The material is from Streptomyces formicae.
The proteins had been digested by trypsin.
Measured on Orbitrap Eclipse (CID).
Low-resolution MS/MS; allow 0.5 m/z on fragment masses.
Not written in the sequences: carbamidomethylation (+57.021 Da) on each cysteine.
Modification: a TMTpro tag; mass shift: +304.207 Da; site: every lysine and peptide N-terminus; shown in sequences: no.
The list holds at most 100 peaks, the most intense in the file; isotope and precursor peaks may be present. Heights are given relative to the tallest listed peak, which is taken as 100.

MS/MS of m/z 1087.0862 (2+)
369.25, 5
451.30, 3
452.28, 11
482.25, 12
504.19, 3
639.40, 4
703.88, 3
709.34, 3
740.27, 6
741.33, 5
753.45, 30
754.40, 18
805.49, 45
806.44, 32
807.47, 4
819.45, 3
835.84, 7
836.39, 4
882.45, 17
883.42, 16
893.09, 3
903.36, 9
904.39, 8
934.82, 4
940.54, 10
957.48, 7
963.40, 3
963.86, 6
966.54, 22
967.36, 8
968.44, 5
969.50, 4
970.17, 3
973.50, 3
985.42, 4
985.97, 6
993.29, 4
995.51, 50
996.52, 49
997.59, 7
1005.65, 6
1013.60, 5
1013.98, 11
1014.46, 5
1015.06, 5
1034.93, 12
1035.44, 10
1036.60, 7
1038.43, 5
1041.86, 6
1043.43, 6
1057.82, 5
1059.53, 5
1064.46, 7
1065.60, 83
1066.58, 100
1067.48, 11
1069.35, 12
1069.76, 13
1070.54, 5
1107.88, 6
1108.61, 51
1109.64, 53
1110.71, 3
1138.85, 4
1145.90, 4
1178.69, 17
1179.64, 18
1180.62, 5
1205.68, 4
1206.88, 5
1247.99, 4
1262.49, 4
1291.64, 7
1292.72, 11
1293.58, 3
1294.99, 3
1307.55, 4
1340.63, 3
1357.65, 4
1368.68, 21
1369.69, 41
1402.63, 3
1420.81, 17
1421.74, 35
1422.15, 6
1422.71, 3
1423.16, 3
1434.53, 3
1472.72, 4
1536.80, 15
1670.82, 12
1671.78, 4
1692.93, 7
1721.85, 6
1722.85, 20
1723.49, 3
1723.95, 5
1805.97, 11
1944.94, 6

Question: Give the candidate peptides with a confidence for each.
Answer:
1. FWDELLPYPPELPPR [near certain]

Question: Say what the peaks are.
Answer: 369.25 -> y(3), 452.28 -> b(1), 482.25 -> y(4), 753.45 -> b(3), 754.40 -> b(3) isotope, 805.49 -> y(7), 882.45 -> b(4), 995.51 -> b(5), 1065.60 -> y(9), 1108.61 -> b(6), 1178.69 -> y(10), 1205.68 -> b(7), 1368.68 -> b(8), 1420.81 -> y(12), 1721.85 -> y(14)